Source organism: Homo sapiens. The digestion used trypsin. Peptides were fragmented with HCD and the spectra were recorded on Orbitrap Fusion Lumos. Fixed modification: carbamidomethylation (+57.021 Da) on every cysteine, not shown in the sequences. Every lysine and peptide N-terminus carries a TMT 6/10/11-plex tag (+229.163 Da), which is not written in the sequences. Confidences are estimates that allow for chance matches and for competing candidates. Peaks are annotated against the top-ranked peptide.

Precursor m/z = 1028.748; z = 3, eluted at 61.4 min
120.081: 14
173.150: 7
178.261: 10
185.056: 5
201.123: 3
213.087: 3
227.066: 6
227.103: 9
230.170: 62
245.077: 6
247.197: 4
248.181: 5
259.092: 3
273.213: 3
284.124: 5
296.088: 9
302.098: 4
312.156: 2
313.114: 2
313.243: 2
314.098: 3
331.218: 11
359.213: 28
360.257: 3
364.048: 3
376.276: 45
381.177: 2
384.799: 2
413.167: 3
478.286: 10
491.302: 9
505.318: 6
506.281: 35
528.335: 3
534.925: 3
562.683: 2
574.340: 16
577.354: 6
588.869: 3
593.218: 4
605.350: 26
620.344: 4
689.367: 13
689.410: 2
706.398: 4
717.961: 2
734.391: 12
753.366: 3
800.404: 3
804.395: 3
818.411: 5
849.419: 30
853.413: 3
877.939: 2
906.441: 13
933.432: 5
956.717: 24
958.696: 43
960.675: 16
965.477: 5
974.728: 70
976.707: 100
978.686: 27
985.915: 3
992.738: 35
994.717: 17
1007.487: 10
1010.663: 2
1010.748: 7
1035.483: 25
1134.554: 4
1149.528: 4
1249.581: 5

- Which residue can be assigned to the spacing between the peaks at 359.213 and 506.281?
  Spacing 147.068 -> phenylalanine (F), residue mass 147.068.

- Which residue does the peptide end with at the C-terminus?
  The residue is lysine (K).

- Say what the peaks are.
  y1 (376.276); y2 (491.302); y4 (753.366); b1 (359.213); b2 (506.281); b3 (605.350); b4 (734.391); b5 (849.419); b6 (906.441); b7 (1035.483); b8 (1134.554); b9 (1249.581); y3-CH4SO (574.340); y4-CH4SO (689.367); y5-CH4SO (818.411); y6-CH4SO (965.477); a1 (331.218); a2 (478.286); a3 (577.354); a4 (706.398); a7 (1007.487); EDG internal (302.098); F immonium (120.081); tag ion (230.170)

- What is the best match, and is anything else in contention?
  1) EFVEDGEVDES(ph)DIS(ph)DFEDM(ox)DK 99%

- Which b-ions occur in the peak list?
  b1, b2, b3, b4, b5, b6, b7, b8 and b9.

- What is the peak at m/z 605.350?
  Ion: b3. m/z: 605.350. Corresponds to the first 3 residues (EFV), charge 1+.

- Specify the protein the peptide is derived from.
  Protein MAK16 homolog (MAK16, Q9BXY0), residues 219 to 239.